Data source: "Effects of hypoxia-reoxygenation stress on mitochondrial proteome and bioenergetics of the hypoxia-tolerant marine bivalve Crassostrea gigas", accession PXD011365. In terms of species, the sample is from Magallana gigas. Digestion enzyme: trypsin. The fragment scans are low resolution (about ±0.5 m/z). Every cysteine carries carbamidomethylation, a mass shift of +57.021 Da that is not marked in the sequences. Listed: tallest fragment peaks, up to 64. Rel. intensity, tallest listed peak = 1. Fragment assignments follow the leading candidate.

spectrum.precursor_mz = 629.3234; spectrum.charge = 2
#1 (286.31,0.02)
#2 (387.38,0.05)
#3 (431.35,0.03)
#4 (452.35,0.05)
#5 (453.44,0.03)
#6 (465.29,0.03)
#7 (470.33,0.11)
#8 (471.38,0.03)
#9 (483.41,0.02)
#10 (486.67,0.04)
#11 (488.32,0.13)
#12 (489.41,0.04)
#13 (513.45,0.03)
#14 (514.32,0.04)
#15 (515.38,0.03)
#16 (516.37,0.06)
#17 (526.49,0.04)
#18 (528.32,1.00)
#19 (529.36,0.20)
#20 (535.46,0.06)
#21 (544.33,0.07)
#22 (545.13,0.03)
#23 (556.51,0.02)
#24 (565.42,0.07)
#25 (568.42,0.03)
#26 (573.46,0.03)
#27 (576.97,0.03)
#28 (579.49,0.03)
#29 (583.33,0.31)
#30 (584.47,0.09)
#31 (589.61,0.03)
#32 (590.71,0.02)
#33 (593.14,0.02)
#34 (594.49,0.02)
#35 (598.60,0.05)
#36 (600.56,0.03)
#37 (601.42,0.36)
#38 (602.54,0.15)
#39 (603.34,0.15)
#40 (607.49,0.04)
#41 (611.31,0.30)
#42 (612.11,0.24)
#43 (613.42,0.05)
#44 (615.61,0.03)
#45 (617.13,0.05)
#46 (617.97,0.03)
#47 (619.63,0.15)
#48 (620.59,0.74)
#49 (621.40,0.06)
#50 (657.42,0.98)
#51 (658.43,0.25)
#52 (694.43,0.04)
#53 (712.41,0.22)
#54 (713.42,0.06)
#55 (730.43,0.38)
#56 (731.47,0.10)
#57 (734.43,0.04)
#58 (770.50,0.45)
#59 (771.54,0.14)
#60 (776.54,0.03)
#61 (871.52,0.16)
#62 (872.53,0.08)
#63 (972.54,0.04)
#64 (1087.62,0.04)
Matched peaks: 431.35 = y(3) +QQR, 528.32 = y(4) +P, 657.42 = y(5) +E, 770.50 = y(6) +I, 871.52 = y(7) +T, 972.54 = y(8) +T, 1087.62 = y(9) +D, 544.33 = y(9)++, 387.38 = b(4), 488.32 = b(5) +T, 601.42 = b(6) +I, 730.43 = b(7) +E, 470.33 = b(5)-H2O, 583.33 = b(6)-H2O, 712.41 = b(7)-H2O, 620.59 = parent-H2O++, 471.38 = b(5)-H2O iso1, 489.41 = b(5) iso1, 529.36 = y(4) iso1, 584.47 = b(6)-H2O iso1, 602.54 = b(6) iso1, 658.43 = y(5) iso1, 713.42 = b(7)-H2O iso1, 731.47 = b(7) iso1, 771.54 = y(6) iso1, 872.53 = y(7) iso1
Sequence: VADTTIEPQQR (99%)
Theoretical neutral mass: 1256.6361 Da | Precursor error: -3.0 ppm | Explained intensity: 75% | Backbone bonds with an ion: 7 of 10 | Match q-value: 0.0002 | Order not shown by the fragments: V1-A2, Q9-R11